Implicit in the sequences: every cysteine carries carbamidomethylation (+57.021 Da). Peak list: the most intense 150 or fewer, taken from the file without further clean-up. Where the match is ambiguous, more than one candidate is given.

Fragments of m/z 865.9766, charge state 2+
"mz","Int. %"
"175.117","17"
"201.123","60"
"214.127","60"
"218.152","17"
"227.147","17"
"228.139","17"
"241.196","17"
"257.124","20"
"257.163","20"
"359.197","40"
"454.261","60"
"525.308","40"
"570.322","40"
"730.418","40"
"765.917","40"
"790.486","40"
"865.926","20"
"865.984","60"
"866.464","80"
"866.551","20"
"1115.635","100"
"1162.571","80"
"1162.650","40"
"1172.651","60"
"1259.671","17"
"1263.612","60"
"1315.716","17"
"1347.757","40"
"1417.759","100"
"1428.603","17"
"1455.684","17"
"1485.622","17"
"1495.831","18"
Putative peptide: TVLASSGPIFQNANLAK (highly likely)
PTMs: none; Elemental formula: C77H127N21O24; Calculated mass: 1729.9363 Da; Precursor error: +1.4 ppm; Matched intensity: 44%; Backbone bonds with an ion: 6 of 16; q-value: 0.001; Order taken from the database: T1-V2, A4-S5, P8-L15, A16-K17
Peak annotations: 201.12 b(2) | 218.15 y(2) | 359.20 int LASS | 454.26 b(5)-H2O | 765.92 y(15)++ | 865.98 precursor++ | 1115.64 y(10) | 1172.65 y(11) | 1259.67 y(12) | 1417.76 y(14) | 1495.83 b(15)-H2O

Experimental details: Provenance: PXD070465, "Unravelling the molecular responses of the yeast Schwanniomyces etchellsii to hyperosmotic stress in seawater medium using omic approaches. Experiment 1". Sample details: organism: Schwanniomyces etchellsii; strain: CECT 11406; material: yeast cells. Peptides were generated by digestion with trypsin. The measurements were made on TripleTOF 6600+.